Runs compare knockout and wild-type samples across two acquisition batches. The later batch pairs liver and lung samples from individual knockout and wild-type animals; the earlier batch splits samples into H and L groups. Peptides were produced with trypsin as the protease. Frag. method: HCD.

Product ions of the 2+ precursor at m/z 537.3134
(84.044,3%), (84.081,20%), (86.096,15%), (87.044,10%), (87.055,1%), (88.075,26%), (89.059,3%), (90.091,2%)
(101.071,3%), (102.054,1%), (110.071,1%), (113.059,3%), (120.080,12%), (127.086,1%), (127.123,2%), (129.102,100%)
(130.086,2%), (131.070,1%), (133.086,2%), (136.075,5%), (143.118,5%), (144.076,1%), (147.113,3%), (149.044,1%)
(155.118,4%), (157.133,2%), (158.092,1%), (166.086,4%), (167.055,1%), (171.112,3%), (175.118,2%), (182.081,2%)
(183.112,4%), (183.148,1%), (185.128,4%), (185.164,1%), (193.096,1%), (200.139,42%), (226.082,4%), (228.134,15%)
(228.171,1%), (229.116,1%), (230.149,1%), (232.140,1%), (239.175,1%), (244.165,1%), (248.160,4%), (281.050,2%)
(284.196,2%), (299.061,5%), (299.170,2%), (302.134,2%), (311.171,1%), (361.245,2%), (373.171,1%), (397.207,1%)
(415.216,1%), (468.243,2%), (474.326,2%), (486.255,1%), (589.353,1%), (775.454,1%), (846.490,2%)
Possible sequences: {"(+57.02)-VAASVDLITK": "fair"}
Peak labels:
84.081 → immonium K-NH3
86.096 → immonium L/I
129.102 → a1
130.086 → y1-NH3
147.113 → y1
200.139 → a2
228.134 → b2
229.116 → int(DL)
230.149 → y2-H2O
248.160 → y2
299.170 → b3
302.134 → int(SVD)
361.245 → y3
373.171 → int(ASVD)
415.216 → int(SVDL)
474.326 → y4
589.353 → y5
775.454 → y7
846.490 → y8